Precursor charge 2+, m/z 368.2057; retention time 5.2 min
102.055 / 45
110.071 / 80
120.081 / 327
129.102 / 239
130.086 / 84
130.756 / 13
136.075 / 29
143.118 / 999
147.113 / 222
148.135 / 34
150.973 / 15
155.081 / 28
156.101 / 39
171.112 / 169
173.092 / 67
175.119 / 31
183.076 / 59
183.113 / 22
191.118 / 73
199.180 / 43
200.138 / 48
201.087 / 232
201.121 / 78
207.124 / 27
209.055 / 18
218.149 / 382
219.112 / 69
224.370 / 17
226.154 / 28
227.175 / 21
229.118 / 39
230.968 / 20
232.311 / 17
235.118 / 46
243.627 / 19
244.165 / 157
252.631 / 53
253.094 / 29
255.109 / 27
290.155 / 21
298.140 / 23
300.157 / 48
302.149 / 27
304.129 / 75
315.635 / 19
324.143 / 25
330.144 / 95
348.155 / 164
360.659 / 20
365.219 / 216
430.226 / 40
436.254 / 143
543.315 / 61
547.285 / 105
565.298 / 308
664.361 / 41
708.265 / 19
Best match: AVEAFAK, 99%
Modified residues: none
Elemental formula: C34H54N8O10
Theoretical neutral mass: 734.3963 Da
Error: +0.8 ppm
Backbone bonds with an ion: 6 of 6
Precursor neutral mass: 734.397 Da
Order not shown by the fragments: none
Peak assignments: {"102.055": "imm. E", "120.081": "imm. F", "129.102": "y1-H2O+", "130.086": "y1-NH3+", "143.118": "a2+", "147.113": "y1+", "171.112": "b2+", "173.092": "EA-CO internal", "183.076": "EA-H2O internal", "191.118": "AF-CO internal", "200.138": "y2-H2O+", "201.087": "EA internal", "201.121": "y2-NH3+", "218.149": "y2+", "219.112": "AF internal", "229.118": "VE internal", "300.157": "b3+", "330.144": "EAF-H2O internal", "348.155": "EAF internal", "365.219": "y3+", "436.254": "y4+", "547.285": "y5-H2O+", "565.298": "y5+", "664.361": "y6+"}

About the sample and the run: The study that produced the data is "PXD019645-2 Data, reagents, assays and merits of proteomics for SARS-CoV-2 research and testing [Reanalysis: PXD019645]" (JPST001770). The digest was prepared with trypsin. Spectra were acquired on Orbitrap Fusion Lumos.